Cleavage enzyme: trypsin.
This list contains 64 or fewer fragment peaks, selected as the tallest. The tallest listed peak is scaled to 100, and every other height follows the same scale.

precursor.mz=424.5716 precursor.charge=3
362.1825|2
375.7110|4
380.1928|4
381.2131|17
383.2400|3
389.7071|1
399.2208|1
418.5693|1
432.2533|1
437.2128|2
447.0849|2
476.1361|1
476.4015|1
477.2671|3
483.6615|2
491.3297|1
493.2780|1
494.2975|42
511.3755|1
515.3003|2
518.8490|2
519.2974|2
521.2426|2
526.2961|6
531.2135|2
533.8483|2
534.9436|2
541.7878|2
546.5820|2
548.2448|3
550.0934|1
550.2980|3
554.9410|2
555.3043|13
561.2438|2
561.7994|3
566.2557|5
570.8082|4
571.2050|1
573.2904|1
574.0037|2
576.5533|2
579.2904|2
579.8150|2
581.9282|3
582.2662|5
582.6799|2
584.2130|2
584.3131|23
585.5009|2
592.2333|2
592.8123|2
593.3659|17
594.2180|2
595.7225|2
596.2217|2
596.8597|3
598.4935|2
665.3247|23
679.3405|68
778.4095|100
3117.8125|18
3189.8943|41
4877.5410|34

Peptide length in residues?
11 residues.

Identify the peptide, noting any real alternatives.
- LEHIGEVLYAK 99%

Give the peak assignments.
mz,ion
381.2131,y3
494.2975,y4
593.3659,y5
579.8150,y10 2+
380.1928,b3
493.2780,b4
550.2980,b5
679.3405,b6
778.4095,b7
389.7071,b7 2+
477.2671,y4-NH3
570.8082,y10-H2O 2+
362.1825,b3-H2O
418.5693,precursor-H2O 3+
399.2208,internal IGEV
437.2128,internal EHIG

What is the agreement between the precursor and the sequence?
m/z (calc) = 424.5713; error = +0.7 ppm.

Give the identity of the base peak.
Assignment for m/z 778.4095: b7, i.e. the first 7 residues (LEHIGEV), charge 1+.

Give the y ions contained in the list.
y3, y4, y5 and y10.